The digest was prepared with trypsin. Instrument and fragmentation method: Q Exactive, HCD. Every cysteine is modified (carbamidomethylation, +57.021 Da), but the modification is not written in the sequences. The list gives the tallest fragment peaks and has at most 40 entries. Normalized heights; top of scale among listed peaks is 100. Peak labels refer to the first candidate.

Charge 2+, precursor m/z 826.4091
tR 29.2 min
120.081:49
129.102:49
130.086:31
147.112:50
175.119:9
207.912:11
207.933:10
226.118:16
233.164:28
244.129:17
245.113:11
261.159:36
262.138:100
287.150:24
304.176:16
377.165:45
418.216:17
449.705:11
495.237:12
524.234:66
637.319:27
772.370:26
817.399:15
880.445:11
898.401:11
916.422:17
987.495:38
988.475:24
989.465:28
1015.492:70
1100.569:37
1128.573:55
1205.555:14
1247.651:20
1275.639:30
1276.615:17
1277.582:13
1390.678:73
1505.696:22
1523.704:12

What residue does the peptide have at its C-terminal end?
That is lysine (K).

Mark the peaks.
{"147.112": "y1 +K", "262.138": "y2 +D", "377.165": "y3 +D", "524.234": "y4 +F", "637.319": "y5 +I", "880.445": "y8 +GSV", "304.176": "b2 +FR", "418.216": "b3 +N", "772.370": "b6 +PQE", "916.422": "b8 +GS", "1015.492": "b9 +V", "1128.573": "b10 +I", "1275.639": "b11 +F", "1390.678": "b12 +D", "1505.696": "b13 +D", "129.102": "y1-18", "130.086": "y1-17", "244.129": "y2-18", "245.113": "y2-17", "287.150": "b2-17", "449.705": "b8-18^2", "987.495": "a9", "1247.651": "a11", "817.399": "parent-18^2", "226.118": "int(PQ)", "233.164": "int(IF-28)", "261.159": "int(IF)", "120.081": "Imm-F"}

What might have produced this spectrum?
FRNPQEGSVIFDDK
Estimated confidence: 0.99